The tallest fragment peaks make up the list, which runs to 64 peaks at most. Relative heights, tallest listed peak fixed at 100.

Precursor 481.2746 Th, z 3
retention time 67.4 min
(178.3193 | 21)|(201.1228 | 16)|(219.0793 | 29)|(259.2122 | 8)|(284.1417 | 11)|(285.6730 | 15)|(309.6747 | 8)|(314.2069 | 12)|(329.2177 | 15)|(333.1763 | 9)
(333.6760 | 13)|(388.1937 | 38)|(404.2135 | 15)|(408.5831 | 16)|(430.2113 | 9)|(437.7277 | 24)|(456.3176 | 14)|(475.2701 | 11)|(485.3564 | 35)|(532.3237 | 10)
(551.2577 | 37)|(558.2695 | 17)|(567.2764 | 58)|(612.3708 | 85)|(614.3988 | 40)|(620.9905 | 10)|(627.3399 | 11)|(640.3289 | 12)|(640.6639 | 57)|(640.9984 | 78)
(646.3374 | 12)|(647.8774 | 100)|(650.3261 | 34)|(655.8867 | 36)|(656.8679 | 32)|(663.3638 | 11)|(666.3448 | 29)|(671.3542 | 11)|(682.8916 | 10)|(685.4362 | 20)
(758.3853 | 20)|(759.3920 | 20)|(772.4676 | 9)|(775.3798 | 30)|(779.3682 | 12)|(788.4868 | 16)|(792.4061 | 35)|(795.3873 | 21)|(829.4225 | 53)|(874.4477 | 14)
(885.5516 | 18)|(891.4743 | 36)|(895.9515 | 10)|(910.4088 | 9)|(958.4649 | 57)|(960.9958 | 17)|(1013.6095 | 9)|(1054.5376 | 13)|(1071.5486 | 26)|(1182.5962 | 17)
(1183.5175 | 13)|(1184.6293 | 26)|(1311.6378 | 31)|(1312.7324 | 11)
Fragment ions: 788.49 y7; 612.37 y11++; 408.58 y11+++; 655.89 y12++ +S; 485.36 z4; 614.40 z5 +E; 685.44 z6 +A; 772.47 z7 +S; 885.55 z8 +I; 1013.61 z9 +Q; 647.88 z12++ +SPP; 219.08 b2 +MS; 430.21 c4; 558.27 c5 +Q; 671.35 c6 +I; 758.39 c7 +S; 829.42 c8 +A; 958.46 c9 +E; 1071.55 c10 +I; 1184.63 c11 +L; 1312.73 c12 +K; 656.87 c12++; 475.27 parent-H2O+++; 201.12 IS internal
Proposed sequence: MSPPQISAEILKK, probability 99%
Mods: none
Chemical formula: C64H112N16O19S
Monoisotopic mass: 1440.8010 Da
Error: +0.6 ppm
Bonds covered: 11 of 12
Precursor neutral mass: 1440.802 Da
Order not fixed by the main ion series: none
Likely also present: KISWMEVYAGEK/3 at m/z 480.91, with 329.22 b3; 333.18 y3; 404.21 y4; 567.28 y5; 646.34 b5; 666.34 y6; 775.38 b6; 795.39 y7; 874.45 b7

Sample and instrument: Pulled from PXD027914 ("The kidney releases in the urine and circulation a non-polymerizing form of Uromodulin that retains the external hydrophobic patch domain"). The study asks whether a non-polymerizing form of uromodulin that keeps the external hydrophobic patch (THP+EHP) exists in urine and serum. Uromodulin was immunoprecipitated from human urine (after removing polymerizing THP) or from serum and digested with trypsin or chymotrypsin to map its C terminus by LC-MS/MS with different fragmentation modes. The sample: organism: Homo sapiens; method: Orbitrap Fusion Lumos, trypsin digest, EThcD. The protease here was trypsin. The method of fragmentation was EThcD.